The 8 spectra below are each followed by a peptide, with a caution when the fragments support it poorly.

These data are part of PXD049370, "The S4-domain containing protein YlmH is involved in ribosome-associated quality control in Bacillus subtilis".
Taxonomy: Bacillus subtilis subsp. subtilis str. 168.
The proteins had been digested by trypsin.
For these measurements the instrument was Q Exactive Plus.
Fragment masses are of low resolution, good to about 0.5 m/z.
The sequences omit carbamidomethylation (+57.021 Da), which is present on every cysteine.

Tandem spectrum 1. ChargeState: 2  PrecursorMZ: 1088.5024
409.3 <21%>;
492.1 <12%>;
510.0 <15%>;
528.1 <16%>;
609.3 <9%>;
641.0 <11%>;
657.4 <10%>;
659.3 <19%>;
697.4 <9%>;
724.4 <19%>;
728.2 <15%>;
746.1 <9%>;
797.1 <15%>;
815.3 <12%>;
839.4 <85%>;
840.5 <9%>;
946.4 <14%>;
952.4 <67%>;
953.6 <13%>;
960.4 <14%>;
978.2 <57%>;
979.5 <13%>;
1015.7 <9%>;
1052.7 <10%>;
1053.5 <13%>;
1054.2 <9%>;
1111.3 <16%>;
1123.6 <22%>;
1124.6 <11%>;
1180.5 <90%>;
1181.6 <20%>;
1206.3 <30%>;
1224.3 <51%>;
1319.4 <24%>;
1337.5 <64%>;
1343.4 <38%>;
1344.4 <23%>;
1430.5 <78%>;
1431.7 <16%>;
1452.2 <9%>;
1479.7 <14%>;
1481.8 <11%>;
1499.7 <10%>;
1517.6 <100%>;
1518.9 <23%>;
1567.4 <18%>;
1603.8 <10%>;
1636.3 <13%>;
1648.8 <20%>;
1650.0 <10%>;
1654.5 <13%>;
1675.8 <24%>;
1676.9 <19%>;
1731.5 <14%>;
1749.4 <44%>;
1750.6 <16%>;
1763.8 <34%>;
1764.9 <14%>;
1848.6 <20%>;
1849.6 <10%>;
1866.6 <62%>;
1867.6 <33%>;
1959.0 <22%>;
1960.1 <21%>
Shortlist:
#1 [Acetyl]-ELQDMSSYDLLDDSIVYK (85%)
#2 something else (15%)
PTMs: acetylation on the N-terminus
Monoisotopic mass: 2174.9929 Da
Protein: DNA integrity scanning protein DisA (disA, P37573)
Observed mass: 2174.990 Da
Identified fragments: y13 (1517.6) | y10 (1180.5) | y7 (839.4) | y12 (1430.5) | y8 (952.4) | b11 (1337.5) | b16 (1866.6) | b8-H2O (978.2) | b10 (1224.3) | y11 (1343.4) | y15 (1763.8) | b16 iso1 (1867.6) | b10-H2O (1206.3) | b11-H2O (1319.4) | y11 iso1 (1344.4) | y3 (409.3) | y10 iso1 (1181.6) | y14 (1648.8) | b16-H2O (1848.6) | y6 (724.4) | b5 (659.3) | b13 (1567.4) | b9 (1111.3) | b4 (528.1) | y12 iso1 (1431.7) | b4-H2O (510.0) | b6-H2O (728.2) | y16^2+ (946.4) | y15 iso1 (1764.9) | b14 (1654.5) | y8 iso1 (953.6) | b7-H2O (815.3) | b5-H2O (641.0) | b16-H2O iso1 (1849.6) | y14 iso1 (1650.0) | y13-H2O (1499.7) | b6 (746.1) | y5 (609.3) | y7 iso1 (840.5)

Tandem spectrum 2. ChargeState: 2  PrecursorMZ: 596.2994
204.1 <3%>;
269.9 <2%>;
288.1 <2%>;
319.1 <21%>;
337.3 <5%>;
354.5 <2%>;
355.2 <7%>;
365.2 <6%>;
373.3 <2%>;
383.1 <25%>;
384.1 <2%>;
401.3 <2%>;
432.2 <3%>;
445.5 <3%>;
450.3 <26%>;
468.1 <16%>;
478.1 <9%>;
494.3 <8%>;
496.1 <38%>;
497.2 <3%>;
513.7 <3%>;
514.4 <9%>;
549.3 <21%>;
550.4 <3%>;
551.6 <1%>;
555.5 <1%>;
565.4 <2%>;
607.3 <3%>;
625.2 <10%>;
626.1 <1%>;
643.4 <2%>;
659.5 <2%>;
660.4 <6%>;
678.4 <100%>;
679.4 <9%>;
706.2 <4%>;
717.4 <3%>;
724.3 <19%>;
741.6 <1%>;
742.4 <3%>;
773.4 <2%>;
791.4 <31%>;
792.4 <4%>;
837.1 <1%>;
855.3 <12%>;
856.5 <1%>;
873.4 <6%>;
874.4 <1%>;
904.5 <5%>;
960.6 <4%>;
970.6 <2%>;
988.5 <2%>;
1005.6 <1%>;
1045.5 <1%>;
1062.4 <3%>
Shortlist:
#1 EGTLIEVMN[Deamidated]GK (99%)
PTMs: deamidation on N9
Monoisotopic mass: 1190.5853 Da
Protein: Cell wall-associated protease (wprA, P54423)
Observed mass: 1190.584 Da
Identified fragments: y6 (678.4) | b5-H2O (496.1) | y7 (791.4) | y4 (450.3) | b4-H2O (383.1) | y5 (549.3) | y3 (319.1) | b7-H2O (724.3) | b8-H2O (855.3) | b6-H2O (625.2) | y6 iso1 (679.4) | b5 (514.4) | y9-H2O^2+ (494.3) | b8 (873.4) | y6-H2O (660.4) | y8 (904.5) | a9 (960.6) | y7 iso1 (792.4) | b5-H2O iso1 (497.2) | b7 (742.4) | y4-H2O (432.2) | y10 (1062.4) | y5 iso1 (550.4) | y2 (204.1) | b9-H2O (970.6) | y7-H2O (773.4) | b6 (643.4) | b4 (401.3) | b4-H2O iso1 (384.1) | b6-H2O iso1 (626.1) | b8-H2O iso1 (856.5) | b8 iso1 (874.4)

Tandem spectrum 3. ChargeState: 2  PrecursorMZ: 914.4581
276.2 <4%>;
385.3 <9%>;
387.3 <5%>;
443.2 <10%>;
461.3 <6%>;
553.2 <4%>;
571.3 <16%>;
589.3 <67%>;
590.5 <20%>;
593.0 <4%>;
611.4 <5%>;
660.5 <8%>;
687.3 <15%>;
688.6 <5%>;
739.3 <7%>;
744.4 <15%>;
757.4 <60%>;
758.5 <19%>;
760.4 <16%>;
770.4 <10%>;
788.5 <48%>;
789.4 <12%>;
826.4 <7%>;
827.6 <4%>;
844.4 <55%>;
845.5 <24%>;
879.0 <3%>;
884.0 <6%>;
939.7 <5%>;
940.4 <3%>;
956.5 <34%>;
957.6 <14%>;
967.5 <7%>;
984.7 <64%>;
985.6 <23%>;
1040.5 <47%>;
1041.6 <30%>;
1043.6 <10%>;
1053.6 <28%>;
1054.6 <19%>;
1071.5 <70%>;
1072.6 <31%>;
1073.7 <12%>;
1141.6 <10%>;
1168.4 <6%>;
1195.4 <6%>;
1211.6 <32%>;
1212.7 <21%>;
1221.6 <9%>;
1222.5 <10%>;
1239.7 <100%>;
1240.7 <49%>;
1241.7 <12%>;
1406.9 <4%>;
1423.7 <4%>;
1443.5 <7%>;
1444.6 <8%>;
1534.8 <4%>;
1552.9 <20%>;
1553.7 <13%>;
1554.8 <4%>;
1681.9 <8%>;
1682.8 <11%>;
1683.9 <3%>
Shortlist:
#1 RVQ[Deamidated]STNTPVSPAPSEEK (80%)
#2 RVQSTN[Deamidated]TPVSPAPSEEK (15%)
Too few site-determining ions to place the modification firmly.
Protein: Ribonuclease R (rnr, O32231)
Observed mass: 1826.902 Da
Identified fragments under the best match: b12 (1239.7) | b10 (1071.5) | y5 (589.3) | b9 (984.7) | y7 (757.4) | y8 (844.4) | b12 iso1 (1240.7) | b7 (788.5) | y10 (1040.5) | b10 iso1 (1072.6) | y10 iso1 (1041.6) | b10-H2O (1053.6) | y8 iso1 (845.5) | b9 iso1 (985.6) | b15 (1552.9) | y5 iso1 (590.5) | y7 iso1 (758.5) | y5-H2O or y11^2+ (571.3) | a7 (760.4) | b6 (687.3) | b15 iso1 (1553.7) | b7 iso1 (789.4) | b8^2+ (443.2) | b7-H2O (770.4) | y11 (1141.6) | b12-H2O (1221.6) | b3 (385.3) | b16 (1681.9) | y6 (660.5) | b9-NH3 (967.5) | y8-H2O (826.4) | y7-H2O (739.3) | y3-H2O (387.3) | b14 (1423.7) | y2 (276.2) | b15-H2O (1534.8)

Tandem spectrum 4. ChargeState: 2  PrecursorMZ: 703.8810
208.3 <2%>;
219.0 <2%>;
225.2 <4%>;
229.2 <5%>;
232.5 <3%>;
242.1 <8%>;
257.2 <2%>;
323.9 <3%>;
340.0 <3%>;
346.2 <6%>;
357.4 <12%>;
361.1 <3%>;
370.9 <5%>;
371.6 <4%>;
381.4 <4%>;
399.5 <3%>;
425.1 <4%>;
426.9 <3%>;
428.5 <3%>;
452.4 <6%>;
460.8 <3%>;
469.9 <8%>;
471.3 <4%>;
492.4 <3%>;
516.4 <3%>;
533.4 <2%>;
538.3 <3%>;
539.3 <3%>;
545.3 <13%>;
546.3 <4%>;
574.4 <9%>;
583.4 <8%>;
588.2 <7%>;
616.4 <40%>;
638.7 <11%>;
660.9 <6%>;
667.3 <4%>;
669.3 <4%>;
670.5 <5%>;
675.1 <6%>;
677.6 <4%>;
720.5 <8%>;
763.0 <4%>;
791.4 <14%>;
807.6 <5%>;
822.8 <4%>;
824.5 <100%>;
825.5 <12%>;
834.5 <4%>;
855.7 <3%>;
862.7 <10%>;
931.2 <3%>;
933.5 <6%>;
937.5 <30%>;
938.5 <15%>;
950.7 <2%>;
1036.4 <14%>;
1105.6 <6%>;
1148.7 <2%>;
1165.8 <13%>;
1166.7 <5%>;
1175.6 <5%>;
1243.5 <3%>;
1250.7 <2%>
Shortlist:
#1 IQQ[Deamidated]VIHAAAQNGR (99%)
PTMs: deamidation on Q3
Monoisotopic mass: 1405.7426 Da
Protein: Ribonuclease J2 (rnjB, O31760)
Observed mass: 1405.747 Da
Identified fragments: y8 (824.5) | y6 (616.4) | y9 (937.5) | y9 iso1 (938.5) | b7 (791.4) | y10 (1036.4) | y5 (545.3) | y11 (1165.8) | y8 iso1 (825.5) | b8 (862.7) | b2 (242.1) | b5 (583.4) | b6 (720.5) | b9 (933.5) | y3 (346.2) | b4-H2O (452.4) | b11 (1175.6) | y11 iso1 (1166.7) | b2-NH3 (225.2) | y5 iso1 (546.3) | y7-H2O (669.3) | y11-NH3 (1148.7)

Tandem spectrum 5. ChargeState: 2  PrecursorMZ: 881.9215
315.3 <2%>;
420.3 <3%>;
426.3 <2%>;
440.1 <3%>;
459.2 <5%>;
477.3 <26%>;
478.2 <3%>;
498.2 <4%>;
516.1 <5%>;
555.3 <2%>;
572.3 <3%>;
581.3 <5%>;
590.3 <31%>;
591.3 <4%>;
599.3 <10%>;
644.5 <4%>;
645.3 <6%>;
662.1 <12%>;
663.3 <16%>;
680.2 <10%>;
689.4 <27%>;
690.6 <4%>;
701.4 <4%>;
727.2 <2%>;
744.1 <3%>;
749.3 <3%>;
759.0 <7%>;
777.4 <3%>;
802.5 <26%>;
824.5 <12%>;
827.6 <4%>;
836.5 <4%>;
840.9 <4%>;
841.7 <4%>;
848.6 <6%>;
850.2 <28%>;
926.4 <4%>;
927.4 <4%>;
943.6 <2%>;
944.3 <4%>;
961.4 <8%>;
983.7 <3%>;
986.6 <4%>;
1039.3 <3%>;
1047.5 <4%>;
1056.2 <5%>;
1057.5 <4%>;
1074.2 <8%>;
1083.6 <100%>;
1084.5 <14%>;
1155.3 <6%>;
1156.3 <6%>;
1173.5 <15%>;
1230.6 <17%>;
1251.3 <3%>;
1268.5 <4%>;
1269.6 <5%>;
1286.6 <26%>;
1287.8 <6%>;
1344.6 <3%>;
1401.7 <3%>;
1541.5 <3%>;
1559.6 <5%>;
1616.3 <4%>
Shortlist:
#1 N[Deamidated]MDGNM[Oxidation]PLALVIGSEGK (98%)
PTMs: deamidation on N1 and oxidation on M6
Monoisotopic mass: 1761.8277 Da
Protein: Putative TrmH family tRNA/rRNA methyltransferase YacO (yacO, Q06753)
Observed mass: 1761.828 Da
Identified fragments: y11 (1083.6) | y6 (590.3) | y7 (689.4) | y5 (477.3) | y8 (802.5) | b12 (1286.6) | y12 (1230.6) | b6-NH3 (663.3) | b11 (1173.5) | y11 iso1 (1084.5) | b6-H2O (662.1) | y16^2+ (824.5) | b6 (680.2) | b9 (961.4) | b15 (1559.6) | b12-NH3 (1269.6) | y5-H2O (459.2) | b5-NH3 (516.1) | y14^2+ (701.4) | y6 iso1 (591.3) | b9-NH3 (944.3) | b10-NH3 (1057.5) | b12-H2O (1268.5) | y10 (986.6) | y6-H2O (572.3) | y5 iso1 (478.2) | a7 (749.3) | y13 (1344.6) | y14 (1401.7)

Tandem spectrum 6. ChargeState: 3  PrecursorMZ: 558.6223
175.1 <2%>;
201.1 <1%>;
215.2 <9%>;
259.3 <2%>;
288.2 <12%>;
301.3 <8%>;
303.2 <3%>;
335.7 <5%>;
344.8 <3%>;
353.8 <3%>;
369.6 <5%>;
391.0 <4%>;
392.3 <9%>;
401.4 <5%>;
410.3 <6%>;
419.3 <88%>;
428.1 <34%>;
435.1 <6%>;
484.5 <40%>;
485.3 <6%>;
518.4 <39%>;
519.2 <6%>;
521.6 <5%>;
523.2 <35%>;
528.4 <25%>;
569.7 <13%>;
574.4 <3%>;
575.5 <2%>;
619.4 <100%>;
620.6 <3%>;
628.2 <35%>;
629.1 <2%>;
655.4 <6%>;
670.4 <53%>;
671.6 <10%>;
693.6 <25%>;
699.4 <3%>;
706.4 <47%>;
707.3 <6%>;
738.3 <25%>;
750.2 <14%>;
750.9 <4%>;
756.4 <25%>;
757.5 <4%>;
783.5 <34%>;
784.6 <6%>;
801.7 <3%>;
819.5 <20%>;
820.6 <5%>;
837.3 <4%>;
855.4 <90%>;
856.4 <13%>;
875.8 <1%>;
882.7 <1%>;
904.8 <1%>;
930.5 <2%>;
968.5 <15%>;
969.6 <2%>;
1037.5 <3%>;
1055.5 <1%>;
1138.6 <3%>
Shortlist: no confident match
Observed mass: 1672.845 Da

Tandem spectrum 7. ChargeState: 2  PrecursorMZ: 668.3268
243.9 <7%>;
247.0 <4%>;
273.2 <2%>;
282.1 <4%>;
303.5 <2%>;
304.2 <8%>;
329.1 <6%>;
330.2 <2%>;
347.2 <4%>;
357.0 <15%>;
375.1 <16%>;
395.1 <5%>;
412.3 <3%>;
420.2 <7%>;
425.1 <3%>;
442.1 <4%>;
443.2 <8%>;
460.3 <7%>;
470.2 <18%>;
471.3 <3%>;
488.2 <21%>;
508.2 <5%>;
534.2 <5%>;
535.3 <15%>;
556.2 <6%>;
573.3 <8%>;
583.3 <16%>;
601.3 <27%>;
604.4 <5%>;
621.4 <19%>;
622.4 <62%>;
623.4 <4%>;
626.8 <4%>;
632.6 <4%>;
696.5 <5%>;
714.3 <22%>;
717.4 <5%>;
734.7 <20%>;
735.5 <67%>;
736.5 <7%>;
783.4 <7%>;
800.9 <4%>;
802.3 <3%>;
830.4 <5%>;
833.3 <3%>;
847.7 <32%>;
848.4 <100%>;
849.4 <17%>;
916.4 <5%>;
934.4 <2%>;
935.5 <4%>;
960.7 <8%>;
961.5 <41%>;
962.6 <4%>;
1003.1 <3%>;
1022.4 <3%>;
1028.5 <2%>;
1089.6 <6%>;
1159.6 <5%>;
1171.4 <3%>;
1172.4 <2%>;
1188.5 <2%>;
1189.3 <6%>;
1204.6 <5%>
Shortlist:
#1 MDGAIILSDSGQ[Deamidated]K (95%)
PTMs: deamidation on Q12
Monoisotopic mass: 1334.6388 Da
Protein: DNA integrity scanning protein DisA (disA, P37573)
Observed mass: 1334.639 Da
Identified fragments: y8 (848.4) | y7 (735.5) | y6 (622.4) | y9 (961.5) | b6 (601.3) | b7 (714.3) | b5 (488.2) | b5-H2O (470.2) | y8 iso1 (849.4) | b6-H2O (583.3) | b4 (375.1) | b4-H2O (357.0) | y5 (535.3) | b3 (304.2) | a6 (573.3) | a5 (460.3) | b8-H2O (783.4) | y4 (420.2) | y7 iso1 (736.5) | y11 (1089.6) | y7-H2O (717.4) | b9 (916.4) | y8-H2O (830.4) | y6-H2O (604.4) | b7-H2O (696.5) | y12 (1204.6) | b2 (247.0) | y6 iso1 (623.4) | y9 iso1 (962.6) | a4 (347.2) | b12-H2O (1171.4) | b5-H2O iso1 (471.3)

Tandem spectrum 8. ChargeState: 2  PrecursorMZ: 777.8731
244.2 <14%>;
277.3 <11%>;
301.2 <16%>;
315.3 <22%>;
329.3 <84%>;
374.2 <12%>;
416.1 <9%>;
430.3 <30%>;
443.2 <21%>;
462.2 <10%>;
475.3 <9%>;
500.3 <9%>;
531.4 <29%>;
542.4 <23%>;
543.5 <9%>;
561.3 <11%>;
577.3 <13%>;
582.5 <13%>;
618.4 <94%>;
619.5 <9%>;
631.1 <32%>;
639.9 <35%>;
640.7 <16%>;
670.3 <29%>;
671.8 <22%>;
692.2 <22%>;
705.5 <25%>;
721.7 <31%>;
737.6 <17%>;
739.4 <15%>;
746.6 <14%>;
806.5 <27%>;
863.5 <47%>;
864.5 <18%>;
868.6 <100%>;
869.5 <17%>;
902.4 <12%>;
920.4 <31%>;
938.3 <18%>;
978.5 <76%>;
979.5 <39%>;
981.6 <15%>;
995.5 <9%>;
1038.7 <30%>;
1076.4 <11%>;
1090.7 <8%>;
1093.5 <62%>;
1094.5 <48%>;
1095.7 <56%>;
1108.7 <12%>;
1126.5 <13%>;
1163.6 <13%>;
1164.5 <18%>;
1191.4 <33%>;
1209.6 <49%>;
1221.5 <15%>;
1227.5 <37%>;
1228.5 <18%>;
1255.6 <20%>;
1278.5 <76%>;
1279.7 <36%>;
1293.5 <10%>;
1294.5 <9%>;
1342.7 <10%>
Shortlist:
#1 IYGGADN[Deamidated]GTYVQAPK (99%)
PTMs: deamidation on N7
Monoisotopic mass: 1553.7362 Da
Protein: Methyl-accepting chemotaxis protein McpB (mcpB, P39215)
Observed mass: 1553.732 Da
Identified fragments: y9 (978.5) | y13 (1278.5) | y10 (1093.5) | y10 iso1 (1094.5) | y8 (863.5) | y9 iso1 (979.5) | y13 iso1 (1279.7) | y13^2+ (639.9) | y14^2+ (721.7) | y7 (806.5) | y6 (705.5) | y5 (542.4) | y3 (315.3) | b7 (692.2) | y4 (443.2) | y11 (1164.5) | y8 iso1 (864.5) | y12 (1221.5) | y2 (244.2) | b6 (577.3) | b2 (277.3) | b5 (462.2) | b13-H2O (1293.5) | b10-H2O (995.5) | y5 iso1 (543.5) | b13-H2O iso1 (1294.5)